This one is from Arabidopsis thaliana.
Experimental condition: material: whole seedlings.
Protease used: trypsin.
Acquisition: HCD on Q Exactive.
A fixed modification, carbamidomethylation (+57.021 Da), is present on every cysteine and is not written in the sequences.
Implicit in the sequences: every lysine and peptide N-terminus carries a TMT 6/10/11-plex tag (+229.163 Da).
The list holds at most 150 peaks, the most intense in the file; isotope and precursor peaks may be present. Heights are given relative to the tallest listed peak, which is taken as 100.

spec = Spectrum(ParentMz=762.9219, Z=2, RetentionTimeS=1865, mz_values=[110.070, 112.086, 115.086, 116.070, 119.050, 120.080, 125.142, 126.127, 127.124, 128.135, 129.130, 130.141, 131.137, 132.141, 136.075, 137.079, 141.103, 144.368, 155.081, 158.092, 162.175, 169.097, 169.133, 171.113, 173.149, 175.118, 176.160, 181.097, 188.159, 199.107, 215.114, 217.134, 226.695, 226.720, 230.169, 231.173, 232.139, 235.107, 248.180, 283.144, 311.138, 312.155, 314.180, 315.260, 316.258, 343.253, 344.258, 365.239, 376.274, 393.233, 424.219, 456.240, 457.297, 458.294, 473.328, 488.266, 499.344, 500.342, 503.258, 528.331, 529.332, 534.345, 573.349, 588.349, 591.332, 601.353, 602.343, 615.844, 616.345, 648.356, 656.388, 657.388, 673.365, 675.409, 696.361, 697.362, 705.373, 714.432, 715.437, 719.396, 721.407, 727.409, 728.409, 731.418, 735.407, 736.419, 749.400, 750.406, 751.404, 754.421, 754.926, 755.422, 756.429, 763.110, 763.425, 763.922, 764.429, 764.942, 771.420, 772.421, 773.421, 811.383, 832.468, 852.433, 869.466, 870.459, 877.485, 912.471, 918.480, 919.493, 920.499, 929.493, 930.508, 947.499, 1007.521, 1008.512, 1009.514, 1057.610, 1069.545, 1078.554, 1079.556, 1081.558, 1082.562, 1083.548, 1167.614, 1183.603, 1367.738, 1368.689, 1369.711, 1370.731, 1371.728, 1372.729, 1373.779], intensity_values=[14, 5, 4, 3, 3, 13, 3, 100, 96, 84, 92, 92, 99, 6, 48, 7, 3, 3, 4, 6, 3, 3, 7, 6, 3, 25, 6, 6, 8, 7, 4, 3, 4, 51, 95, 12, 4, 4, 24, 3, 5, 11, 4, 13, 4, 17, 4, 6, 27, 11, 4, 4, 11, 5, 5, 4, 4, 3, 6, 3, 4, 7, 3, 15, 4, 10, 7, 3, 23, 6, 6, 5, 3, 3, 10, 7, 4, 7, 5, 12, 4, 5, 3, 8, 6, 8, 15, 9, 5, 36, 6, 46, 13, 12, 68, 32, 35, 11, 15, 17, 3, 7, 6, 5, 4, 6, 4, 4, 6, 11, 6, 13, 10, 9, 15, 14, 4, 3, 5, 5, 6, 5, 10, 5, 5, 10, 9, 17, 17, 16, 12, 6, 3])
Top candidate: INAGAN[Deamidated]FYIVGR [0.99]
Modifications: deamidation on N6
Molecular formula: C67[13C]4H110N17[15N]O19
Calculated mass: 1523.8299 Da
Precursor mass error: -0.4 ppm
Explained intensity: 50%
Peak annotations:
- imm. R-NH3, 112.086
- imm. F, 120.080
- tag reporter, 126.127
- tag reporter, 127.124
- tag reporter, 128.135
- tag reporter, 129.130
- tag reporter, 130.141
- tag reporter, 131.137
- tag reporter M+1, 132.141
- imm. Y, 136.075
- imm. Y M+1, 137.079
- y1-NH3, 158.092
- y1, 175.118
- y2-NH3, 215.114
- cleaved tag, 230.169
- cleaved tag M+1, 231.173
- y2, 232.139
- y3-NH3, 314.180
- a1, 315.260
- a1 M+1, 316.258
- b1, 343.253
- b1 M+1, 344.258
- int FYI, 424.219
- b2, 457.297
- b2 M+1, 458.294
- b3, 528.331
- b5, 656.388
- b5 M+1, 657.388
- y6, 754.421
- b6, 771.420
- y7-NH3, 852.433
- b7, 918.480
- b8, 1081.558